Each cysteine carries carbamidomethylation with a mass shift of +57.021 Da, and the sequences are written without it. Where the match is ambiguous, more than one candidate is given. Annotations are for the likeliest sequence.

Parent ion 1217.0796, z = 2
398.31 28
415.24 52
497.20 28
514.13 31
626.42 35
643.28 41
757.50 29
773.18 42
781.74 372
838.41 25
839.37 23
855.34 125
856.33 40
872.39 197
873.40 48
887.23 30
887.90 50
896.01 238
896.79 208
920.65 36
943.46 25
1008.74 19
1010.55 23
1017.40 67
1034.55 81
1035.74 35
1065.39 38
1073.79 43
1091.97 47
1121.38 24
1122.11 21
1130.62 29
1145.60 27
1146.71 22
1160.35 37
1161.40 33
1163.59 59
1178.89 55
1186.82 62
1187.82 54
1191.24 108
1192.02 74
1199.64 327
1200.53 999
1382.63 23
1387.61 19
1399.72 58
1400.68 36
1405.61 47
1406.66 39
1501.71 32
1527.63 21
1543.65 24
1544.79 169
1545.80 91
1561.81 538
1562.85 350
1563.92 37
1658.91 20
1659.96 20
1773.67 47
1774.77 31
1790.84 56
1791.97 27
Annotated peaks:
* 415.24 = b3
* 497.20 = b4-NH3
* 514.13 = b4
* 643.28 = b5
* 757.50 = y6
* 781.74 = y13++
* 855.34 = b8-NH3
* 856.33 = b8-NH3 M+1
* 872.39 = b8
* 873.40 = b8 M+1
* 896.01 = y16++
* 920.65 = y7
* 943.46 = b9
* 1034.55 = y8
* 1035.74 = y8 M+1
* 1145.60 = y9-H2O
* 1146.71 = y9-H2O M+1
* 1163.59 = y9
* 1382.63 = b13-NH3
* 1399.72 = b13
* 1400.68 = b13 M+1
* 1544.79 = y13-NH3
* 1545.80 = y13-NH3 M+1
* 1561.81 = y13
* 1562.85 = y13 M+1
* 1658.91 = y14-H2O
* 1790.84 = y16
* 1791.97 = y16 M+1
Potential peptides:
1) NHYVEGGDAGNRENYINELIR | 0.99
PTMs: none; Calculated monoisotopic mass: 2432.1469 Da; Cleavages seen: 9 of 20; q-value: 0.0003; Neutral mass: 2432.145 Da

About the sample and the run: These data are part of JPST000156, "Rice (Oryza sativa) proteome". Sample origin: Oryza sativa. Protease for the digest: trypsin. Analysis was carried out on LTQ Orbitrap. MS2 resolution: low (0.5 m/z tolerance).